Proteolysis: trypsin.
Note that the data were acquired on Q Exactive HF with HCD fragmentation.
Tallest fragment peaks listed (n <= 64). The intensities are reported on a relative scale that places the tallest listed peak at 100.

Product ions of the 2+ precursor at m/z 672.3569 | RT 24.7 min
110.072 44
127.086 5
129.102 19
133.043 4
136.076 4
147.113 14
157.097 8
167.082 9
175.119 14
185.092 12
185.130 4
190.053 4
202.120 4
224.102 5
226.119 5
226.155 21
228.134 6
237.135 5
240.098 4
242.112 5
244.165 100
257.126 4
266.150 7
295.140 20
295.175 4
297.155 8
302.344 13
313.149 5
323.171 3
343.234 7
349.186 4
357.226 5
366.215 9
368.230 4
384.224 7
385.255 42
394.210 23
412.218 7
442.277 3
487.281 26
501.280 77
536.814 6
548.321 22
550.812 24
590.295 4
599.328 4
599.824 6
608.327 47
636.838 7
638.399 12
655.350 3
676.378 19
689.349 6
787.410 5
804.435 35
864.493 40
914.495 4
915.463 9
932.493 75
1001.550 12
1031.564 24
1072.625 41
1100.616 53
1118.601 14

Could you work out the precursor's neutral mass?
Evaluating 2 × (m/z − 1.00728) gives 1342.699 Da.

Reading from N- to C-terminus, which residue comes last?
It is arginine (R).

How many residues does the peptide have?
It contains 12 residues.

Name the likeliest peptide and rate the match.
AGPSVQQQYPIR (prob. 0.99)

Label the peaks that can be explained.
  175.119 y1
  385.255 y3
  548.321 y4
  676.378 y5
  804.435 y6
  932.493 y7
  1031.564 y8
  1118.601 y9
  608.327 y10^2
  636.838 y11^2
  226.119 b3
  313.149 b4
  412.218 b5
  368.230 y3-NH3
  787.410 y6-NH3
  915.463 y7-NH3
  599.328 y10-H2O^2
  295.140 b4-H2O
  394.210 b5-H2O
  384.224 a5
  224.102 internal GPS-H2O
  242.112 internal GPS
  136.076 imm. Y
  599.824 y10-H2O^2 13C
Probable second peptide in the scan: SLRPALPEHVPK, charge 2, m/z 672.39; its peaks: y1 147.113, y2 244.165, y3 343.234, b3 357.226, b6 638.399, b8 864.493, b9 1001.550, b10 1100.616